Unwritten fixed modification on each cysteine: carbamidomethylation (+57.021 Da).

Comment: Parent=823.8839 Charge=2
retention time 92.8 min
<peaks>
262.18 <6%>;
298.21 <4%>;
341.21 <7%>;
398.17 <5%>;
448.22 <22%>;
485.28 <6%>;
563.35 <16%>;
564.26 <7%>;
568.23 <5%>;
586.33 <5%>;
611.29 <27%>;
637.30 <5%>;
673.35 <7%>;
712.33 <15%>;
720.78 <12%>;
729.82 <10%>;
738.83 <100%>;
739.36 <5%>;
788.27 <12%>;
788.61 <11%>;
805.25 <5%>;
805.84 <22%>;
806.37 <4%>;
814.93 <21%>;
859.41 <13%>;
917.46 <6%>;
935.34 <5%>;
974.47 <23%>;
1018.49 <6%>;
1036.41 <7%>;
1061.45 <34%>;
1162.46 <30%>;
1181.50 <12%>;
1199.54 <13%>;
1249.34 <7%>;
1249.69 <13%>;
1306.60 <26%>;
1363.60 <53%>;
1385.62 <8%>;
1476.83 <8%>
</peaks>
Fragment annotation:
- y2 +DK, 262.18
- y3 +W, 448.22
- y4 +Y, 611.29
- y5 +T, 712.33
- y6 +F, 859.41
- y7 +D, 974.47
- y8 +S, 1061.45
- y9 +T, 1162.46
- y10 +S, 1249.69
- y11 +G, 1306.60
- y12 +G, 1363.60
- y13 +L, 1476.83
- y13++, 738.83
- y14++ +V, 788.61
- b4, 341.21
- b5 +G, 398.17
- b6 +S, 485.28
- b7 +T, 586.33
- b8 +S, 673.35
- b10 +DF, 935.34
- b11 +T, 1036.41
- b12 +Y, 1199.54
- b13 +W, 1385.62
- y13-H2O++, 729.82
- b7-H2O, 568.23
- b10-H2O, 917.46
- b11-H2O, 1018.49
- b12-H2O, 1181.50
- precursor-H2O++, 814.93
Peptide call: AVLGGSTSDFTYWDK, probability 99%
Chemical formula: C75H107N17O25
Monoisotopic mass: 1645.7624 Da
Mass error: -5.6 ppm
Intensity explained: 84%
Source protein: Uncharacterized protein (AB1Y20_020885, A0AB34JUU1)
Order taken from the database: D14-K15

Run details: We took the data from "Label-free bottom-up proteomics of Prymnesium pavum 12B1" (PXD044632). Source species: Prymnesium parvum. enzyme=trypsin. How were the spectra acquired? On Orbitrap Fusion, using CID. Fragment m/z values are accurate only to about 0.5.